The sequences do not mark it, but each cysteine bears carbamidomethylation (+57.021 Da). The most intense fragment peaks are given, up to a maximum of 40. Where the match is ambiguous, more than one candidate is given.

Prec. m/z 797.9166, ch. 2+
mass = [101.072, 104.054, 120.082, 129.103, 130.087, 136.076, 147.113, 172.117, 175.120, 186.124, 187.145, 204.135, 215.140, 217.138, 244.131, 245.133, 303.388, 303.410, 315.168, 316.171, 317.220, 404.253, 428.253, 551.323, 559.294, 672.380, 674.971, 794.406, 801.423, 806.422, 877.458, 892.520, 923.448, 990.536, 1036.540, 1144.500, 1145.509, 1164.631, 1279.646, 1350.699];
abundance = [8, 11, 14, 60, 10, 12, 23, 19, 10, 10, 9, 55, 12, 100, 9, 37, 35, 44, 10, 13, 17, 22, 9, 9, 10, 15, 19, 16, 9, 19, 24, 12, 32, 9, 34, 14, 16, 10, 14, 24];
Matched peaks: y1 +K at 147.113, y2 +G at 204.135, y3 +I at 317.220, y4 +S at 404.253, y5 +F at 551.323, y7 +NE at 794.406, y8 +E at 923.448, y9 +I at 1036.540, y10 +K at 1164.631, y12 +AD at 1350.699, b2 +MI at 245.133, b3 +A at 316.171, b5 +DK at 559.294, b6 +I at 672.380, b7 +E at 801.423, y1-H2O at 129.103, y1-NH3 at 130.087, y2-H2O at 186.124, a2 at 217.138, internal-DK at 244.131, internal-ADK at 315.168, internal-IADK at 428.253, Imm-M at 104.054, Imm-F at 120.082
Assignment: MIADKIENEFSIGK
Conf.: secure, 99%
Runners-up: -
Modified residues: none; Chemical formula: C70H115N17O23S; Explained intensity: 67%; Cleavages seen: 11 of 13; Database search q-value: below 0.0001; Protein: L-2-hydroxyglutarate dehydrogenase, mitochondrial (L2HGDH, Q9VJ28); Observed mass: 1593.819 Da; Order not fixed by the main ion series: M1-I2, N8-E9

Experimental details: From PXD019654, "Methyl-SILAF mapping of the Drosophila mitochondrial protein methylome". In terms of species, the sample is from Drosophila melanogaster. Peptides were generated by digestion with trypsin. Tandem mass spectra were obtained by HCD.